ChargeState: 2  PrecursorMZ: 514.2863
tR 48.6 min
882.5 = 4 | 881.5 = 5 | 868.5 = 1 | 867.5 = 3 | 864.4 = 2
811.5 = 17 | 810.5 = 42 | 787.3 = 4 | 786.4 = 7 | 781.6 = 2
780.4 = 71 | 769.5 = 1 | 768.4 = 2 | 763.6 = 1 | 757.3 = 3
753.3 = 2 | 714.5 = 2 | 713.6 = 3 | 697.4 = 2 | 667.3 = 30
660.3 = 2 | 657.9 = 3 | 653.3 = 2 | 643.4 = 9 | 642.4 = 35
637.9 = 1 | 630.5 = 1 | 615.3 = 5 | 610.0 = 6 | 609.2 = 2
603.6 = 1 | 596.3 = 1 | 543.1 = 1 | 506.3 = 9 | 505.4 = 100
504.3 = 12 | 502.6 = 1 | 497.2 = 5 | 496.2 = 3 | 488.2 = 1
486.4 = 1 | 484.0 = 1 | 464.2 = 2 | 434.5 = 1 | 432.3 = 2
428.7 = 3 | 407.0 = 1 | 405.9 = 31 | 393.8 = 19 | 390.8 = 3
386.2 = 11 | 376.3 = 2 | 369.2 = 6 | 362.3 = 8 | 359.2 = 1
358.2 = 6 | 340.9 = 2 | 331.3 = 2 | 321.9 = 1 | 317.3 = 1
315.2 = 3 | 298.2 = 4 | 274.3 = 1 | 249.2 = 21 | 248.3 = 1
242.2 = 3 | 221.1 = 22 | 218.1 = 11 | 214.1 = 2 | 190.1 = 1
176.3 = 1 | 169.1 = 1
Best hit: C(cam)GPAPLTAIK
Est. probability: 99%
Mods: carbamidomethylation on C1 | Formula: C45H78N12O13S | Calculated mass: 1026.5532 Da | Explained intensity: 49% | Bonds covered: 6 of 9 | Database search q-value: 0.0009 | Observed mass: 1026.558 Da
What each peak is:
b2 218.1
y2-18 242.2
b3 315.2
a4 358.2
b4 386.2
y8^2+ 405.9
y4 432.3
prec-18^2+ 505.4
y6 642.4
y6 isotope 643.4
y7 713.6
y8 810.5
y8 isotope 811.5
y9 867.5
y9 isotope 868.5
b9 881.5

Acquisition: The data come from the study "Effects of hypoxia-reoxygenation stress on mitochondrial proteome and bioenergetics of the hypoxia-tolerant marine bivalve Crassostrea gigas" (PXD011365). The sample was obtained from Magallana gigas. Experimental condition: material: gill mitochondria; extract: phosphoprotein-enriched mitochondrial proteins. The proteins were cleaved with trypsin. The fragments were produced by CID. The fragment scans are low resolution (about ±0.5 m/z).